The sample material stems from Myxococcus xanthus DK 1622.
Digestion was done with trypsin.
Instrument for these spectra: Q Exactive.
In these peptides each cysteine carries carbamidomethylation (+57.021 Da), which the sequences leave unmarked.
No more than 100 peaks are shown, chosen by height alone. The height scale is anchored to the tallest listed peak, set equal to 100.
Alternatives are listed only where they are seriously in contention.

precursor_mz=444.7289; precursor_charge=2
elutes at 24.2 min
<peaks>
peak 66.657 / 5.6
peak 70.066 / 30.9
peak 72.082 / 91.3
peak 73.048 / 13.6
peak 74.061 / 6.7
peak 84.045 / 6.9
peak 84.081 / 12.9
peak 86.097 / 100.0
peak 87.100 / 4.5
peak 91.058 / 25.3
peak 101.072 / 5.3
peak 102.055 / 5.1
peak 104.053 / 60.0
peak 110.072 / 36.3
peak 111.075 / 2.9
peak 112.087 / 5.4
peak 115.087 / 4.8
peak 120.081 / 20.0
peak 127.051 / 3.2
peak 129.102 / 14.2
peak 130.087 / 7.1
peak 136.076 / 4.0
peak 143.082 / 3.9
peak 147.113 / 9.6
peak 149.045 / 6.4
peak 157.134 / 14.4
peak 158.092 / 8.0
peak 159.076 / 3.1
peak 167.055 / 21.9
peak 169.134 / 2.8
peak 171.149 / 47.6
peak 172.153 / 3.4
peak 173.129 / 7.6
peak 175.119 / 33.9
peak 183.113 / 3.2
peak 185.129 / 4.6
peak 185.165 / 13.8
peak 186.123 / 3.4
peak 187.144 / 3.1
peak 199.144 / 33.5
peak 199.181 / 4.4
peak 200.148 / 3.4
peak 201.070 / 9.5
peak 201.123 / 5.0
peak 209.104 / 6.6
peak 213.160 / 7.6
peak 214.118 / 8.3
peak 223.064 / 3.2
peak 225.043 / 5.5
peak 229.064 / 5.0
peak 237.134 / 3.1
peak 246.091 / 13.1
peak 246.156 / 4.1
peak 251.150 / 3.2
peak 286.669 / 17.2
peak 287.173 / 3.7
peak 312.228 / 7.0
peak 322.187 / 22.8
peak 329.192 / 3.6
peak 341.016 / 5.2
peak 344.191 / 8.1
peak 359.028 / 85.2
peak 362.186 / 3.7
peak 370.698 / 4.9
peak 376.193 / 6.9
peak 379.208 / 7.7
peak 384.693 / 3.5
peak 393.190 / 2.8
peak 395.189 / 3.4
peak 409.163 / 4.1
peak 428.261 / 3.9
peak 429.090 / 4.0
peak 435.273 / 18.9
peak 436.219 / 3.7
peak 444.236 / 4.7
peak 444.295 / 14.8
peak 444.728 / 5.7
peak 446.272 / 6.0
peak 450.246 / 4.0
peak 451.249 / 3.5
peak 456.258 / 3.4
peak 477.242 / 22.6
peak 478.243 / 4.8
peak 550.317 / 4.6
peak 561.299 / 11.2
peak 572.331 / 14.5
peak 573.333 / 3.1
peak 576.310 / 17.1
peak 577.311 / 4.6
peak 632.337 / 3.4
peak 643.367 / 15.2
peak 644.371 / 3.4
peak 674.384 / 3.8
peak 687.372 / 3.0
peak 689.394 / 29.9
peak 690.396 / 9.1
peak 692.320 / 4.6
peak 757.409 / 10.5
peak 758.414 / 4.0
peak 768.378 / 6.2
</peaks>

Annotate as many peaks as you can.
86.10 imm L/I, 104.05 imm M, 110.07 imm H, 175.12 y1, 322.19 y2, 120.08 imm F, 435.27 y3, 286.67 y4++, 643.37 y5, 572.33 y4, 246.09 b2, 757.41 y6, 158.09 y1-NH3, 379.21 y6++, 444.73 p++, 112.09 imm R-NH3, 229.06 b2-NH3, 370.70 y6-NH3++, 87.10 imm L/I 13C, 758.41 y6 13C, 436.22 p-NH3++, 287.17 y4++ 13C, 644.37 y5 13C, 573.33 y4 13C, 111.08 imm H 13C

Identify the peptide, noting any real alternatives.
MNAHIFR
Chance of being right: 99%
Probable second peptide in the scan: VVLVTGGSR, charge 2, m/z 444.27; its peaks: 199.14 b2, 312.23 b3, 376.19 y4, 477.24 y5, 576.31 y6, 689.39 y7